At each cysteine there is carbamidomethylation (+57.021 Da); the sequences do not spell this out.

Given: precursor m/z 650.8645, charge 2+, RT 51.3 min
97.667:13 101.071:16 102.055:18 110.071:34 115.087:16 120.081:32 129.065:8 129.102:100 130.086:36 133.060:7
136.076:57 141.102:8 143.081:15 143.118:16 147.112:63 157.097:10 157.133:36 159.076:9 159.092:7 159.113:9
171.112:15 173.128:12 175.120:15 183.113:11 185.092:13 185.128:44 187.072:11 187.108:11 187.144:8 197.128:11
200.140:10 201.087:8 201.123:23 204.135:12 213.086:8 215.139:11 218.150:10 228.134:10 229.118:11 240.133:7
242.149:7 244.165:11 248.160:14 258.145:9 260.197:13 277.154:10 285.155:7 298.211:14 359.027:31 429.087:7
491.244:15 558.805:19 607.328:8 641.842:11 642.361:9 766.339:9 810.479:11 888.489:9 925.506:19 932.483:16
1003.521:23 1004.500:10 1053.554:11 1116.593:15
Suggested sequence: ALLAGLRDDQTK [confident]
Mods: none
Calculated monoisotopic mass: 1299.7147 Da
Mass error: -0.2 ppm
Intensity explained: 43%
Cleavages seen: 7 of 11
Precursor neutral mass: 1299.714 Da
Peak annotations:
97.667:13(unknown) 101.071:16(immonium Q) 102.055:18(unknown) 110.071:34(unknown) 115.087:16(unknown) 120.081:32(unknown) 129.065:8(unknown) 129.102:100(y1-H2O) 130.086:36(y1-NH3) 133.060:7(unknown)
136.076:57(unknown) 141.102:8(unknown) 143.081:15(unknown) 143.118:16(unknown) 147.112:63(y1) 157.097:10(unknown) 157.133:36(a2) 159.076:9(unknown) 159.092:7(unknown) 159.113:9(unknown)
171.112:15(unknown) 173.128:12(unknown) 175.120:15(unknown) 183.113:11(unknown) 185.092:13(unknown) 185.128:44(b2) 187.072:11(unknown) 187.108:11(unknown) 187.144:8(unknown) 197.128:11(unknown)
200.140:10(unknown) 201.087:8(unknown) 201.123:23(unknown) 204.135:12(unknown) 213.086:8(unknown) 215.139:11(unknown) 218.150:10(unknown) 228.134:10(unknown) 229.118:11(unknown) 240.133:7(unknown)
242.149:7(int(LAG)) 244.165:11(unknown) 248.160:14(y2) 258.145:9(unknown) 260.197:13(unknown) 277.154:10(unknown) 285.155:7(unknown) 298.211:14(b3) 359.027:31(unknown) 429.087:7(unknown)
491.244:15(y4) 558.805:19(y10^2) 607.328:8(unknown) 641.842:11(unknown) 642.361:9(p-NH3^2) 766.339:9(unknown) 810.479:11(b8) 888.489:9(unknown) 925.506:19(b9) 932.483:16(y8)
1003.521:23(y9) 1004.500:10(unknown) 1053.554:11(b10) 1116.593:15(y10)

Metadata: Palaeoproteomic analysis of dental calculus from premodern commoners buried in an urban cemetery, used to identify dietary proteins and assess the accessibility of food items. Calculus from each individual was extracted separately, and EDTA and pellet fractions were analysed by LC-MS/MS alongside bone collagen stable isotope analysis. Recorded for this sample: organism: Homo sapiens; material: dental calculus (archaeological). The peptides come from proteins digested with trypsin. Spectra were recorded on Q Exactive Plus using HCD fragmentation.